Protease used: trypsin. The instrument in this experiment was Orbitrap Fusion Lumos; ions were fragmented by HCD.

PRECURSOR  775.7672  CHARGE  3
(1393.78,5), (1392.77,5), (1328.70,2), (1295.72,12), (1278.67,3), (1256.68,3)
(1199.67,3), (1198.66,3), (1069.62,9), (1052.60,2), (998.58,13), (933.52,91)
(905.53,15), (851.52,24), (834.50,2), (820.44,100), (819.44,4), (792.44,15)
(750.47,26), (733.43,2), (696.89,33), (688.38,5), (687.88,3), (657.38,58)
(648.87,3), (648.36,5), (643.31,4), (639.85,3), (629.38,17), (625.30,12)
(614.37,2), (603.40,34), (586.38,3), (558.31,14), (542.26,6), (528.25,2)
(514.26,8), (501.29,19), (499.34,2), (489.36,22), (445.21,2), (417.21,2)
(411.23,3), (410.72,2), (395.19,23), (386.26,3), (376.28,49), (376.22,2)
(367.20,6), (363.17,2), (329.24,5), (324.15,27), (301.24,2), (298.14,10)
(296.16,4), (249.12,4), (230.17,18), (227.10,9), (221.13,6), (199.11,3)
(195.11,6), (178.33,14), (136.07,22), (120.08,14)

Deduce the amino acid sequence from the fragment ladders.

Converting the precursor at m/z 775.7672 (3+) to neutral mass gives 2324.280 Da.

Beginning at water plus a proton (19.018), read the y ions from the C-terminus:
y1 376.28: +357.26 = K(+229.16)
y2 489.36: +113.08 = L/I
y3 603.40: +114.04 = N
y4 750.47: +147.07 = F
y5 851.52: +101.05 = T
y6 998.58: +147.06 = F
y7 1069.62: +71.04 = A
y8 1198.66: +129.04 = E
y9 1295.72: +97.06 = P
y10 1392.77: +97.05 = P
The whole peptide (MH+) lies 932.52 above the last y ion, matching a gap that this step does not resolve

Stepping through the b ions from the N-terminus, beginning from a proton (1.007):
b1 329.24: +328.23 = V with the terminal +229.16
b2 386.26: +57.02 = G
b3 501.29: +115.03 = D
b4 558.31: +57.02 = G
b5 657.38: +99.07 = V
b6 820.44: +163.06 = Y
b7 933.52: +113.08 = L/I
b 1256.68: +323.16 = a gap that this step does not resolve

Match: (tmt)-VGDGVYLPPEAFTFNIK(tmt), calculated mass 2324.282 Da. Telling L from I takes more than these masses.

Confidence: secure, 99%
Fragment assignments: 820.44 -> b6, 933.52 -> b7, 657.38 -> b5, 376.28 -> y1, 603.40 -> y3, 696.89 -> y10(2+), 324.15 -> PPE internal, 750.47 -> y4, 851.52 -> y5, 395.19 -> PPEA internal, 136.07 -> immonium Y, 489.36 -> y2, 501.29 -> b3, 230.17 -> intact tag, 629.38 -> a5, 792.44 -> a6, 905.53 -> a7, 558.31 -> b4, 120.08 -> immonium F, 998.58 -> y6, 1295.72 -> y9, 298.14 -> PEA internal, 227.10 -> PE internal, 1069.62 -> y7, 542.26 -> PPEAF internal, 195.11 -> PP internal, 221.13 -> FT-CO internal, 1393.78 -> y10 13C, 329.24 -> b1, 688.38 -> y10-H2O(2+) 13C, 1392.77 -> y10, 648.36 -> y9(2+), 643.31 -> PPEAFT internal, 249.12 -> FT internal, 687.88 -> y10-H2O(2+), 1199.67 -> y8 13C, 386.26 -> b2, 586.38 -> y3-NH3, 639.85 -> y9-NH3(2+), 1198.66 -> y8, 199.11 -> PE-CO internal, 1256.68 -> b10, 301.24 -> a1, 1052.60 -> y7-NH3, 363.17 -> TFN internal, 834.50 -> y5-NH3, 445.21 -> PEAF internal, 376.22 -> VYL internal